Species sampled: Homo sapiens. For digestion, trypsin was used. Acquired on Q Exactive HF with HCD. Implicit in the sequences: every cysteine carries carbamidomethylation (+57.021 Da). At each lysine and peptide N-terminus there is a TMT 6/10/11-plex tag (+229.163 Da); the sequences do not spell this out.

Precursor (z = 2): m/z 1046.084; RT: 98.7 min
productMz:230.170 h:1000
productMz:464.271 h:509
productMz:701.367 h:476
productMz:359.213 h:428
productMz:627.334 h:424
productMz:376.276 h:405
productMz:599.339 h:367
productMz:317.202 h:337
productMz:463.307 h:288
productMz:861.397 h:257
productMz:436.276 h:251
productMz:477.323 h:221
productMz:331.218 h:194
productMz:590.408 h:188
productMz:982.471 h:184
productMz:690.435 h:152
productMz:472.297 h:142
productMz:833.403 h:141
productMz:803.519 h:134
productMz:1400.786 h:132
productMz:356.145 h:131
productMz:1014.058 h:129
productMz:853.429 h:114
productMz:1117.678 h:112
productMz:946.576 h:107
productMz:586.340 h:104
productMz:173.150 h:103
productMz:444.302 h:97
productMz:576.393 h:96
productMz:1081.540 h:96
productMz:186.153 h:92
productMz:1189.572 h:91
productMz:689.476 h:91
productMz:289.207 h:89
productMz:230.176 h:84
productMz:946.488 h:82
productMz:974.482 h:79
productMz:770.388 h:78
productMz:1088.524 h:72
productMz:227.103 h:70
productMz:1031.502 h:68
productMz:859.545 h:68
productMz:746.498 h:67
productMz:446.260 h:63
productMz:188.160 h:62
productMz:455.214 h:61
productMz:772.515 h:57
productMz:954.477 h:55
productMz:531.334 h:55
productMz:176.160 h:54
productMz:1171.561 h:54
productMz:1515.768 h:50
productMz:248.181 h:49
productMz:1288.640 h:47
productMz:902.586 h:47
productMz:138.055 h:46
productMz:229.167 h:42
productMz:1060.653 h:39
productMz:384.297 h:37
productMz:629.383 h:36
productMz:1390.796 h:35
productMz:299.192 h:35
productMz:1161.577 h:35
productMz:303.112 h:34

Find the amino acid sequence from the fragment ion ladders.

A neutral mass of 2090.153 Da follows from the precursor at m/z 1046.084 with charge 2+.

y ions read from the C-terminal end; the starting point is water plus a proton (19.018):
y1 376.276: +357.258 = K(+229.16)
y2 463.307: +87.031 = S
y3 576.393: +113.086 = L/I
y4 690.435: +114.042 = N
y5 803.519: +113.084 = L/I
y6 902.586: +99.067 = V
y8 1060.653: +158.067 = a gap consistent with A + S, or G + T
y9 1117.678: +57.025 = G
y11 1390.796: +273.118 = a gap consistent with C(+57.02) + L/I, or S + W
Last y -> MH+ (whole peptide): 700.36 = a gap, not read here

We read the b series from the N-terminus, starting from a proton (1.007):
b1 359.213: +358.206 = E with the terminal +229.16
b2 472.297: +113.084 = L/I
b3 586.340: +114.043 = N
b4 701.367: +115.027 = D
b5 861.397: +160.030 = C(+57.02)
b6 974.482: +113.085 = L/I
b7 1031.502: +57.020 = G
b8 1088.524: +57.022 = G
b9 1189.572: +101.048 = T
b10 1288.640: +99.068 = V
b12 1515.768: +227.128 = a gap consistent with A + R, or L/I + N, or Q + V
Mass difference, last b ion to MH+ minus H2O: 557.38 = a gap, not read here

EINDCIGGTVLNISK is the matched peptide, and its calculated mass is 2090.145 Da. Note that the steps do not separate L from I.

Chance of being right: 99%
Identified fragments: 230.170 intact tag, 331.218 a1, 359.213 b1, 376.276 y1, 444.302 a2, 463.307 y2, 472.297 b2, 576.393 y3, 586.340 b3, 690.435 y4, 701.367 b4, 803.519 y5, 833.403 a5, 861.397 b5, 902.586 y6, 946.488 a6, 974.482 b6, 1031.502 b7, 1060.653 y8, 1088.524 b8, 1117.678 y9, 1161.577 a9, 1171.561 b9-H2O, 1189.572 b9, 1288.640 b10, 1390.796 y11, 1515.768 b12